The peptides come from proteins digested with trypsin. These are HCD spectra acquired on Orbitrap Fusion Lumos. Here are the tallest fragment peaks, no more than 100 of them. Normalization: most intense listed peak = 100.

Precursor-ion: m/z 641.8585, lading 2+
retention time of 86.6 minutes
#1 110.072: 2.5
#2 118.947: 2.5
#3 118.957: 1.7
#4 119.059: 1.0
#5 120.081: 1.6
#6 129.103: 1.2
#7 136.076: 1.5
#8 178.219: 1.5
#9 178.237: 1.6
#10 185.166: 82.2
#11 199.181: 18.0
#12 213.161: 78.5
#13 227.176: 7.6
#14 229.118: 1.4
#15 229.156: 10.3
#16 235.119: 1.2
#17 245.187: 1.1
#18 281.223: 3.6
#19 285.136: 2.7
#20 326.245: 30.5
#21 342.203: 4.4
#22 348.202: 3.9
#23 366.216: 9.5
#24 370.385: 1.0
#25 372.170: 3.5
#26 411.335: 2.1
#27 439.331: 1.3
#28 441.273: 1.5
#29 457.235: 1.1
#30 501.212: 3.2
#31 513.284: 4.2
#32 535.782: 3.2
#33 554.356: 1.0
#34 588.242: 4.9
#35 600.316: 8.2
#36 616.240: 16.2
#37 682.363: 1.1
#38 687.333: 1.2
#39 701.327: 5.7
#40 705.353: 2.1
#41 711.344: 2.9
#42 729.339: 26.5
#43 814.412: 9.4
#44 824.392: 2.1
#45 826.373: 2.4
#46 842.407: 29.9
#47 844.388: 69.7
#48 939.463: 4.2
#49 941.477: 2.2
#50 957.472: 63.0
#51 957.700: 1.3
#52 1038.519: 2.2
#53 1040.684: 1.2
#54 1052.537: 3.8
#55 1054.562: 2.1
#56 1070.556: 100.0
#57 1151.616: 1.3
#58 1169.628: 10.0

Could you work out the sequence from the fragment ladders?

Precursor neutral mass is 1281.702 Da (m/z 641.8585, charge state 2+).

The y ladder begins at 19.018 (water plus a proton) and is read from the C-terminus:
y2 229.156: +210.138 = a gap that fits L/I + P (order open)
y3 366.216: +137.060 = H
y4 513.284: +147.068 = F
y5 600.316: +87.032 = S
y7 844.388: +244.072 = a gap that fits D + E, or M(+15.99) + P (order open)
y8 957.472: +113.084 = L/I
y9 1070.556: +113.084 = L/I
y10 1169.628: +99.072 = V
End of the y ladder to MH+: 113.08 = L/I

Here is the b series, read from the N-terminus and starting from a proton (1.007):
b2 213.161: +212.154 = a gap that fits L/I + V (order open)
b3 326.245: +113.084 = L/I
b4 439.331: +113.086 = L/I
b5 554.356: +115.025 = D
b? 1054.562: +500.206 = a stretch of undetermined residues
b? 1151.616: +97.054 = P
Step from the last b ion to MH+ less water: 113.08 = L/I

Given the precursor mass, the b ion at 554.356 and the y ion at 600.316 break bonds that are 129.05 apart: E

Answer: the peptide is IVLLDESFHPL, with calculated mass 1281.697 Da. Note that the steps do not separate L from I.

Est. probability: 99%
Peak identities: y9 at 1070.556, a2 at 185.166, b2 at 213.161, y7 at 844.388, y8 at 957.472, b3 at 326.245, int(LL-CO) at 199.181, y2 at 229.156, y10 at 1169.628, y3 at 366.216, y5 at 600.316, int(LL) at 227.176, int(LLD) at 342.203, y4 at 513.284, y8-H2O at 939.463, y3-H2O at 348.202, y9-H2O at 1052.537, int(SFH) at 372.170, y9++ at 535.782, int(ESFH) at 501.212, y6-H2O at 711.344, int(FH) at 285.136, H immonium at 110.072, y7-H2O at 826.373, a4 at 411.335, b9 at 1054.562, F immonium at 120.081, int(VLLD) at 441.273, int(LD) at 229.118, b10 at 1151.616, b4 at 439.331, int(HP) at 235.119, b5 at 554.356